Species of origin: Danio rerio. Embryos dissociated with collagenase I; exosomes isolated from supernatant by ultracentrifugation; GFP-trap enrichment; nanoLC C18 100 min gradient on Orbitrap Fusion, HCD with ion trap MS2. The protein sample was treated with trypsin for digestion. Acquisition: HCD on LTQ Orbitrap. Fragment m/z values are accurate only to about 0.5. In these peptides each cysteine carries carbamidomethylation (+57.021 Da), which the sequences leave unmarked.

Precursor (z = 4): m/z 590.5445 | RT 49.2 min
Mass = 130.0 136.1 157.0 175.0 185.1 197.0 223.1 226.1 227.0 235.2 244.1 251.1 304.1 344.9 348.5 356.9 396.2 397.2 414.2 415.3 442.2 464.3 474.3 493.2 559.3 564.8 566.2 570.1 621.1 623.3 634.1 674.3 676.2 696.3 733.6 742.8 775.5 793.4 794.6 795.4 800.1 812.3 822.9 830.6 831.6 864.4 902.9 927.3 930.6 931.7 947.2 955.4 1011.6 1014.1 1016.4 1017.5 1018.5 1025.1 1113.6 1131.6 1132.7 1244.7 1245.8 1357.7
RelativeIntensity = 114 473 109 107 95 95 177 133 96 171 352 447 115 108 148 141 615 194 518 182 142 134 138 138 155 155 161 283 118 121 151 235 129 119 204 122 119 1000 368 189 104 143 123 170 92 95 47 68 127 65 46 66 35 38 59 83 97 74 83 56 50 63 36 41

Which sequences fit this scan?
HLYPYPSQEINSHPHSLSPR
Confidence: 99%
Not ruled out: none found

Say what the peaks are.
{"136.1": "immonium Y", "157.0": "y1-H2O", "175.0": "y1", "223.1": "a2", "251.1": "b2", "396.2": "b3-H2O", "397.2": "b3-H2O iso1", "414.2": "b3", "415.3": "b3 iso1", "493.2": "b4-H2O", "559.3": "y5", "566.2": "y10 2+", "623.3": "y11 2+", "674.3": "b5", "696.3": "y6", "793.4": "y7", "794.6": "y7 iso1", "930.6": "y8", "931.7": "y8 iso1", "1017.5": "y9", "1113.6": "y10-H2O", "1131.6": "y10", "1132.7": "y10 iso1", "1244.7": "y11", "1245.8": "y11 iso1"}

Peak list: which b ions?
b2, b3 and b5.

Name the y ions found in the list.
y1, y5, y6, y7, y8, y9, y10 and y11.